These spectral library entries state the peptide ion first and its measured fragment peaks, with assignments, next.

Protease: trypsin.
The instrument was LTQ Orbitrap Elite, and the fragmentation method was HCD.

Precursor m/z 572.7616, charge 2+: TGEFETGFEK
(102.055 458) imm. E
(110.071 125)
(113.071 68)
(120.081 999) imm. F
(129.102 305) y1-18
(130.086 158) y1-17
(131.082 410) a2
(136.076 404)
(141.066 74) b2-18
(147.113 261) y1
(159.077 945) b2
(169.097 112)
(175.119 220)
(186.124 104)
(187.071 292) internal GE
(197.092 110)
(214.119 320)
(217.097 62)
(223.108 268)
(231.114 151)
(235.106 100)
(240.135 76)
(248.161 84)
(249.124 215) internal EF-28
(250.117 62)
(251.103 67)
(258.145 201) y2-18
(259.108 74) internal EF-18
(260.123 66) a3
(270.108 125) b3-18
(276.155 245) y2
(277.119 239) internal EF
(288.118 400) b3
(306.143 95) internal TGF
(332.160 91)
(334.140 93) internal GEF
(338.183 102)
(389.182 98)
(407.195 84) a4
(417.176 87) b4-18
(423.225 182) y3
(435.188 149) b4
(480.247 375) y4
(546.218 85) b5-18
(552.277 86)
(564.234 61) b5
(581.293 671) y5
(639.311 356)
(692.325 210) y6-18
(710.336 490) y6
(719.344 74)
(720.322 118)
(721.316 78)
(768.354 274)
(839.395 91) y7-18
(857.405 771) y7
(891.363 149)
(892.369 487)
(931.415 358)
(968.428 63) y8-18
(986.446 229) y8
(1025.447 90)
(1043.468 350) y9
(1045.453 159)
Assignment confidence: 99%